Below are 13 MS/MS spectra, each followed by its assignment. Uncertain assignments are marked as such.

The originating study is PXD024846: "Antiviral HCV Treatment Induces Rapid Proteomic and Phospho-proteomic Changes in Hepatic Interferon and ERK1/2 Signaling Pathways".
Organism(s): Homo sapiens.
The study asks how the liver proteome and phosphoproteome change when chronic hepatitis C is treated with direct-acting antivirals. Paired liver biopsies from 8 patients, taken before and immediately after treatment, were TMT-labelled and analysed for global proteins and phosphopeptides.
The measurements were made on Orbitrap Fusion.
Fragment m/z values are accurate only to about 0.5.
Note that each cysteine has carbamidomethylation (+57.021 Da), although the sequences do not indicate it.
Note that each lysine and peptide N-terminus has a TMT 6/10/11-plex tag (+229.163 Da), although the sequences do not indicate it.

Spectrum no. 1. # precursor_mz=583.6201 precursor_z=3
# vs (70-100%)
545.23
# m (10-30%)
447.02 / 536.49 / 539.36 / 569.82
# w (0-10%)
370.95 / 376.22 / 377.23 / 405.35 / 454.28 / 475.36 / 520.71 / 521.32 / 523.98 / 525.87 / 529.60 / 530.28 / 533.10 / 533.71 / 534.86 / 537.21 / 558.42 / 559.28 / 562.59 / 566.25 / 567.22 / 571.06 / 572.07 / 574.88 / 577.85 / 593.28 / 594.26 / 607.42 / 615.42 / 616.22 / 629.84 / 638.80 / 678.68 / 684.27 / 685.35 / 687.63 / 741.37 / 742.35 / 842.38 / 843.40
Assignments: -
Ranked matches: not identified
Measured neutral mass: 1747.838 Da

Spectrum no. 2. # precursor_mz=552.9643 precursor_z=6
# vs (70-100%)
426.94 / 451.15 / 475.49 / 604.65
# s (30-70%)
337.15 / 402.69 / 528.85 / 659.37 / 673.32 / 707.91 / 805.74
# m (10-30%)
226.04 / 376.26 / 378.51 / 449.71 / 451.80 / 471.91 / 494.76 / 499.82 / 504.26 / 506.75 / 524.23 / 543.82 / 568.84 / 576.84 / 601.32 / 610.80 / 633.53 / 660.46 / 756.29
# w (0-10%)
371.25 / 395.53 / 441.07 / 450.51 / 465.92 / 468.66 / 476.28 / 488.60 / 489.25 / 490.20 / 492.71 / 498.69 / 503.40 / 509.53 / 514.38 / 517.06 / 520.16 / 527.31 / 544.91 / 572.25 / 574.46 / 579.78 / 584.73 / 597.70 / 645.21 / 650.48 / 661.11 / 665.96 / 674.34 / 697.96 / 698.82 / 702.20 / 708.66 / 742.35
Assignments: {"376.26": "y(1)", "489.25": "y(2)", "673.32": "y(4)", "674.34": "y(4) M+1"}
Ranked matches:
#1 VISHDRDS(+79.97)PPPPPPPPPPPQPQPSLK 90%
#2 VIS(+79.97)HDRDSPPPPPPPPPPPQPQPSLK 10%
PTMs: phosphorylation on S8; Mass error: -1.6 ppm; Measured neutral mass: 3311.742 Da; Order not shown by the fragments: V1-Q22, P23-S24

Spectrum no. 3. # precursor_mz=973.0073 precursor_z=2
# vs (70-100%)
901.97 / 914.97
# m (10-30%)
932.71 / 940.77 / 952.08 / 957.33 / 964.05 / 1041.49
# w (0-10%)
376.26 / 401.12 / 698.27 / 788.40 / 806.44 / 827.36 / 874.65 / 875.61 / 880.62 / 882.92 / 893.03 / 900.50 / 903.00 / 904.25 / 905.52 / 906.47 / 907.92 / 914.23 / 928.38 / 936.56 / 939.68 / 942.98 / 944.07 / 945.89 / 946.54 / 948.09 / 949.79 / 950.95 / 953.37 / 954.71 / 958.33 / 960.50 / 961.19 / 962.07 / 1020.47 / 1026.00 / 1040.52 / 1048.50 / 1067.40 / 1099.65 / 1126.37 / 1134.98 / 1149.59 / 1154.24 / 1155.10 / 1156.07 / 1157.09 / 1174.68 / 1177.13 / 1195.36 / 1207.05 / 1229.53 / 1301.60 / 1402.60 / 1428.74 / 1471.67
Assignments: -
Ranked matches: not identified
Measured neutral mass: 1944.000 Da

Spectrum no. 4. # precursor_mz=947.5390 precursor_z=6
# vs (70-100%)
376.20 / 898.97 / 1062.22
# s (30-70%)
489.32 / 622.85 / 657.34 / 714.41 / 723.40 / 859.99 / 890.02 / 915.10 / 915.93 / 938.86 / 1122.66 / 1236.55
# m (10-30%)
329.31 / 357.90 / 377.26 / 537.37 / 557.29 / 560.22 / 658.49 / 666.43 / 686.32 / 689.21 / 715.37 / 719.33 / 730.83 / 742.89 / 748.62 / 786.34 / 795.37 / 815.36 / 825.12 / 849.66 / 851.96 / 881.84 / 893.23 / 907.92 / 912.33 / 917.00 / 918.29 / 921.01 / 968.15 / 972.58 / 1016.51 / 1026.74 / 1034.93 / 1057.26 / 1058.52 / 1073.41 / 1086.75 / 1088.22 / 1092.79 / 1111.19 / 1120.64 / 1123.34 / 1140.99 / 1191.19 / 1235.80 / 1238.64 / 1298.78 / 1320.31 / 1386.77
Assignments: -
Ranked matches: not identified
Measured neutral mass: 5679.190 Da

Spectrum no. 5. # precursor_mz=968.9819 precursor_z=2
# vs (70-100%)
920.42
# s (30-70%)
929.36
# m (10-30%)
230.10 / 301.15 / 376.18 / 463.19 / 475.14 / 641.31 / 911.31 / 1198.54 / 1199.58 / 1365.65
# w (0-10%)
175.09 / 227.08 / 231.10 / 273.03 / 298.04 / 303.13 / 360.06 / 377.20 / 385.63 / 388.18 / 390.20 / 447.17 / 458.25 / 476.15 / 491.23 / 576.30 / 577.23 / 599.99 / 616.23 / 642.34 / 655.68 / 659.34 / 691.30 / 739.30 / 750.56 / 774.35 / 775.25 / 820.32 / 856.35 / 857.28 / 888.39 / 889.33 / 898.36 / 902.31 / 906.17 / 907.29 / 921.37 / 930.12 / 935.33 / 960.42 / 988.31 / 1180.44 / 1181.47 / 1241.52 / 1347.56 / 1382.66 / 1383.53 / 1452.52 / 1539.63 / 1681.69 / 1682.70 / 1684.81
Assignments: {"175.09": "y(1)", "303.13": "y(2)", "390.20": "y(3)", "616.23": "y(5)", "774.35": "y(7)", "988.31": "y(9)", "1198.54": "y(11)", "599.99": "y(11)++", "1365.65": "y(12)", "301.15": "b(1)", "388.18": "b(2)", "475.14": "b(3)", "739.30": "b(5)", "1347.56": "y(12)-H2O", "641.31": "b(5)-H3PO4", "447.17": "a(3)", "920.42": "p-H3PO4++", "476.15": "b(3) M+1", "642.34": "b(5)-H3PO4 M+1"}
Ranked matches:
#1 ASSPS(+79.97)PLTIGTPESQR 90%
#2 ASS(+79.97)PSPLTIGTPESQR 5%
PTMs: phosphorylation on S5; Mass error: -0.7 ppm; Measured neutral mass: 1935.949 Da; Order not shown by the fragments: P6-L7, T8-I9, G10-T11, P12-E13

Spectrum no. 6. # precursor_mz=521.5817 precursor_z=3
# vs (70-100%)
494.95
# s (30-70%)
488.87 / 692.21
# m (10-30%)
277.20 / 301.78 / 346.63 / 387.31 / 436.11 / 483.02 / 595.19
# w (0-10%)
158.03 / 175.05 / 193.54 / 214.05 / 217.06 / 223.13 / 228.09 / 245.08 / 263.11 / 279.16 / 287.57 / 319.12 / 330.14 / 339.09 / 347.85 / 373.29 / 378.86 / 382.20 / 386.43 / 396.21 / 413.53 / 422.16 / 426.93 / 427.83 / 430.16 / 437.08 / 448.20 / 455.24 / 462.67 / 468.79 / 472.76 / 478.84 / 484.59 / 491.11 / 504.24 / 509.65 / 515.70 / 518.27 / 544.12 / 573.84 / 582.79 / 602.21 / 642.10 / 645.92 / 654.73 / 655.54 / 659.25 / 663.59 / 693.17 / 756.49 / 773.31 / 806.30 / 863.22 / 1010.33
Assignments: {"175.05": "y(1)", "319.12": "y(3)", "448.20": "y(4)", "595.19": "y(5)", "692.21": "y(6)", "346.63": "y(6)++", "806.30": "y(7)", "1010.33": "y(9)", "193.54": "b(1)++", "277.20": "b(2)++", "436.11": "b(5)++", "158.03": "y(1)-NH3", "245.08": "y(2)-NH3", "430.16": "y(4)-H2O", "455.24": "b(2)-H3PO4", "228.09": "b(2)-H3PO4++", "301.78": "b(3)-H3PO4++", "659.25": "b(4)-H3PO4", "330.14": "b(4)-H3PO4++", "773.31": "b(5)-H3PO4", "387.31": "b(5)-H3PO4++", "573.84": "b(8)-H3PO4++", "645.92": "b(10)-H3PO4++", "488.87": "p-H3PO4+++", "515.70": "p-H2O+++", "693.17": "y(6) M+1"}
Ranked matches:
#1 RS(+79.97)FGNPFEGSR 99%
PTMs: phosphorylation on S2; Mass error: -0.6 ppm; Measured neutral mass: 1561.723 Da; Order not shown by the fragments: F3-G4, G9-S10

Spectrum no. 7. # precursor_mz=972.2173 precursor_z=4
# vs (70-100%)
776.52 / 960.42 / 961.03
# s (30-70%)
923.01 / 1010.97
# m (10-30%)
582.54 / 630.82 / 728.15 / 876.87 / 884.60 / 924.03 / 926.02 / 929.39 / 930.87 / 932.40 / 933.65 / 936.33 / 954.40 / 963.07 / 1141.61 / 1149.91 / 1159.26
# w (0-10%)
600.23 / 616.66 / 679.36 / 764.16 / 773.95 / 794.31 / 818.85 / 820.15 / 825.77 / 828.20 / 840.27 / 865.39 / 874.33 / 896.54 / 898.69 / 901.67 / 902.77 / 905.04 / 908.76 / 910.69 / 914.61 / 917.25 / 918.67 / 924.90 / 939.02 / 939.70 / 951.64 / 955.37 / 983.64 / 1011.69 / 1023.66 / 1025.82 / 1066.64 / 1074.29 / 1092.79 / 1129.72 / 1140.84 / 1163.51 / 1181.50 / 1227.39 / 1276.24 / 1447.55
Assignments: -
Ranked matches: no confident match
Measured neutral mass: 3884.840 Da

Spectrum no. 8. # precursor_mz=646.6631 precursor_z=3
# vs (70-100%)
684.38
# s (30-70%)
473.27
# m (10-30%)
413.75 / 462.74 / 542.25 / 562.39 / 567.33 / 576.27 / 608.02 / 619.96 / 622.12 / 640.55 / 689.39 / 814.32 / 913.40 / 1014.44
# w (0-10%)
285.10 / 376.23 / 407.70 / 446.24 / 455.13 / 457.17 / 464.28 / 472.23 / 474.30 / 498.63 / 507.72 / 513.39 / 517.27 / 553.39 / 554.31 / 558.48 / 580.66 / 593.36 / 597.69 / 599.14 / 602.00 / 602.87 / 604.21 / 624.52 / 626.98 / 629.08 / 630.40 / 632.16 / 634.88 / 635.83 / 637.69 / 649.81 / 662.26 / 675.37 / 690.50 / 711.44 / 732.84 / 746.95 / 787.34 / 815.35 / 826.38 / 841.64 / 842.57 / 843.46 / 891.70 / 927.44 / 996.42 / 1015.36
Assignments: {"376.23": "y(1)", "473.27": "y(2)", "787.34": "y(4)", "462.74": "y(5)++", "513.39": "y(6)++", "711.44": "y(10)++", "746.95": "y(11)++", "446.24": "b(2)", "517.27": "b(3)", "814.32": "b(6)", "407.70": "b(6)++", "913.40": "b(7)", "457.17": "b(7)++", "1014.44": "b(8)", "507.72": "b(8)++", "576.27": "b(9)++", "649.81": "b(10)++", "542.25": "y(3)-H3PO4", "689.39": "y(4)-H3PO4", "826.38": "y(5)-H3PO4", "413.75": "y(5)-H3PO4++", "927.44": "y(6)-H3PO4", "464.28": "y(6)-H3PO4++", "996.42": "b(8)-H2O", "567.33": "b(9)-H2O++", "684.38": "b(11)-H3PO4++", "732.84": "b(12)-H3PO4++", "474.30": "y(2) M+1", "690.50": "y(4)-H3PO4 M+1", "815.35": "b(6) M+1", "1015.36": "b(8) M+1"}
Ranked matches:
#1 SEAPAEVTHFS(+79.97)PK 99%
PTMs: phosphorylation on S11; Mass error: -1.4 ppm; Measured neutral mass: 1936.967 Da; Order not shown by the fragments: S1-E2, P4-E6

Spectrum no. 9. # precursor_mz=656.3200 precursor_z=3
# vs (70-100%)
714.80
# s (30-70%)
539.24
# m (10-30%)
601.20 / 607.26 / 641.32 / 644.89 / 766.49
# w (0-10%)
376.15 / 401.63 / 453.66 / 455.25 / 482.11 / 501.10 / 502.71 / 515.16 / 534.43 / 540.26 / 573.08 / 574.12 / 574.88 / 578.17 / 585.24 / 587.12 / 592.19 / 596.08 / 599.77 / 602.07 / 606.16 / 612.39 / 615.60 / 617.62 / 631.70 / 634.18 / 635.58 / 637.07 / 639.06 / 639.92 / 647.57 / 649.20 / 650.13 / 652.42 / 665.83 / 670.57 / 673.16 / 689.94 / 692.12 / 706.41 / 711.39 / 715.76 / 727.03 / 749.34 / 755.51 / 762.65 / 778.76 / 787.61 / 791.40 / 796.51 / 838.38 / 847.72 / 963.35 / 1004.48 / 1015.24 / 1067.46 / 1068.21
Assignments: {"376.15": "y(1)", "539.24": "y(2)", "652.42": "y(3)", "766.49": "y(4)", "1015.24": "b(7)", "601.20": "b(8)++", "714.80": "b(10)++", "796.51": "b(11)++", "665.83": "b(10)-H3PO4++", "540.26": "y(2) M+1"}
Ranked matches:
#1 GGS(+79.97)FENNWNIYK 99%
PTMs: phosphorylation on S3; Mass error: -0.5 ppm; Measured neutral mass: 1965.938 Da; Order not shown by the fragments: G1-N7

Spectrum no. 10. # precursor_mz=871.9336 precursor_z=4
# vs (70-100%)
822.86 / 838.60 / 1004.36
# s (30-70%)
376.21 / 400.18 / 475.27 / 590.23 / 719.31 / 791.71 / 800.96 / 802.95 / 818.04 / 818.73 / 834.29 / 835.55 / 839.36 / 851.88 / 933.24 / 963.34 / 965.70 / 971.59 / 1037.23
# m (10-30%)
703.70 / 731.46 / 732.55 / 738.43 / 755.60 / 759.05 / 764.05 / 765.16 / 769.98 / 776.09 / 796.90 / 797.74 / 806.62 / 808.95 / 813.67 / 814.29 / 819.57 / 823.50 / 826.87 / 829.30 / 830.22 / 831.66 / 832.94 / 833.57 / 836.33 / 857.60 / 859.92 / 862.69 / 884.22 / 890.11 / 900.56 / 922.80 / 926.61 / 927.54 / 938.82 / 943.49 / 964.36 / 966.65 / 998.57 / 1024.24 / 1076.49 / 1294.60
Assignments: {"376.21": "y(1)", "475.27": "y(2)", "590.23": "y(3)", "719.31": "y(4)", "834.29": "y(5)", "963.34": "y(6)", "1076.49": "y(7)", "938.82": "y(14)++", "400.18": "b(3)++", "965.70": "b(19)+++", "1037.23": "b(21)+++", "731.46": "y(11)-H3PO4++", "806.62": "b(9)-H3PO4++", "1004.36": "b(20)+++ or b(21)-H3PO4+++", "964.36": "y(6) M+1"}
Ranked matches:
#1 KPDGVKES(+79.97)TESS(+79.97)NTTIEDEDVK 20%
#2 KPDGVKES(+79.97)TES(+79.97)SNTTIEDEDVK 15%
#3 KPDGVKESTES(+79.97)S(+79.97)NTTIEDEDVK 10%
#4 KPDGVKEST(+79.97)ESS(+79.97)NTTIEDEDVK 5%
#5 other 50%
Measured neutral mass: 3483.705 Da

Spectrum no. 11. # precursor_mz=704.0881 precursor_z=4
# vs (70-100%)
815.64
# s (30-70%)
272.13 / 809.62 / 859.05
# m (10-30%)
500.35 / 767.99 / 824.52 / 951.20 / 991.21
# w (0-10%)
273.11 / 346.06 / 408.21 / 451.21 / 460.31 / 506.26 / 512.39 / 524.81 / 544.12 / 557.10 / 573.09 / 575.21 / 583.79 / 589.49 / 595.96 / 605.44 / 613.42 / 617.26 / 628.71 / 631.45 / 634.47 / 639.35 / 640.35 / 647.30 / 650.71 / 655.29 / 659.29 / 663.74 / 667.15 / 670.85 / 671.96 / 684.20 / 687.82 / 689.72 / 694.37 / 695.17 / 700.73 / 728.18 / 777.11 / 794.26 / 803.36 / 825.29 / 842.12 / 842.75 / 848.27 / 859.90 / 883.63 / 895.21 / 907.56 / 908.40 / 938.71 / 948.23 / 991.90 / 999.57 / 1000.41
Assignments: -
Ranked matches: no reliable match
Measured neutral mass: 2812.323 Da

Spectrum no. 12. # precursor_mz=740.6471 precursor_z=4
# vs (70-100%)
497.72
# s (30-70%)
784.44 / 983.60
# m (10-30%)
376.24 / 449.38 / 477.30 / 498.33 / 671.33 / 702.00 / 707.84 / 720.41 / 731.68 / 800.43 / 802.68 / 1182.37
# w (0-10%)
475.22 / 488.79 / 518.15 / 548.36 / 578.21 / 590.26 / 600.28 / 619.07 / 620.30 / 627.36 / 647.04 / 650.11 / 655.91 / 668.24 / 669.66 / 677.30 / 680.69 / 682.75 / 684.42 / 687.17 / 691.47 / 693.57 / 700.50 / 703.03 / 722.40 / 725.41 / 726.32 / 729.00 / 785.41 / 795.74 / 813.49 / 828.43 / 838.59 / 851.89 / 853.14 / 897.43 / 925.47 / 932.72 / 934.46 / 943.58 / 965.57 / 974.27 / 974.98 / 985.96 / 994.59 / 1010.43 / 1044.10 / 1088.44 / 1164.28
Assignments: {"376.24": "y(1)", "477.30": "y(2)", "590.26": "y(3)", "800.43": "y(5)", "897.43": "y(6)", "449.38": "y(6)++", "994.59": "y(7)", "497.72": "y(7)++", "677.30": "y(10)++", "1088.44": "y(17)++", "600.28": "b(4)", "671.33": "b(5)", "784.44": "b(6)", "983.60": "b(16)++", "647.04": "b(11)-H2O++", "934.46": "b(16)-H3PO4++", "785.41": "b(6) M+1"}
Ranked matches:
#1 ASLVALPEQTAS(+79.97)EEETPPPLLTK 70%
#2 ASLVALPEQTASEEET(+79.97)PPPLLTK 15%
#3 ASLVALPEQT(+79.97)ASEEETPPPLLTK 10%
Measured neutral mass: 2958.559 Da

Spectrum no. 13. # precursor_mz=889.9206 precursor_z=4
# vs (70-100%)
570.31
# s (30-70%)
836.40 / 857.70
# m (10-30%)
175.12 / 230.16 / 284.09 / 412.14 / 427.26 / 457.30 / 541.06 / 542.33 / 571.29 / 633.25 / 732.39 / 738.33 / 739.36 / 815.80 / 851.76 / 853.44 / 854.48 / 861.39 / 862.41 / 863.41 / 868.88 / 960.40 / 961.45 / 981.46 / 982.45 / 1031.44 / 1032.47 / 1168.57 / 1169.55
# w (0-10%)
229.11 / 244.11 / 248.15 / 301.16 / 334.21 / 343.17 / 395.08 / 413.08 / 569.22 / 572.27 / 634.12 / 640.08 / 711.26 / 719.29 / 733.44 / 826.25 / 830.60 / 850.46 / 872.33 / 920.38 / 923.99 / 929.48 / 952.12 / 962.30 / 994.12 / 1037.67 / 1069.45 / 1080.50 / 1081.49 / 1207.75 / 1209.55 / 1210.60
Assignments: {"175.12": "y(1)", "633.25": "y(6)", "732.39": "y(7)", "861.39": "y(8)", "960.40": "y(9)", "1031.44": "y(10)", "1168.57": "y(11)", "815.80": "y(15)++", "343.17": "b(1)", "457.30": "b(2)", "229.11": "b(2)++", "570.31": "b(3)", "738.33": "b(5)", "853.44": "b(6)", "981.46": "b(7)", "1080.50": "b(8)", "1209.55": "b(9)", "1069.45": "y(20)-H3PO4++", "836.40": "b(6)-NH3", "542.33": "a(3)", "571.29": "b(3) M+1", "634.12": "y(6) M+1", "733.44": "y(7) M+1", "739.36": "b(5) M+1", "862.41": "y(8) M+1", "982.45": "b(7) M+1", "1169.55": "y(11) M+1"}
Ranked matches:
#1 LNIPADQVELSM(+15.99)GM(+15.99)S(+79.97)ADFQHAVEVGSTNVR 60%
#2 LNIPADQVELS(+79.97)M(+15.99)GM(+15.99)SADFQHAVEVGSTNVR 40%
Measured neutral mass: 3555.653 Da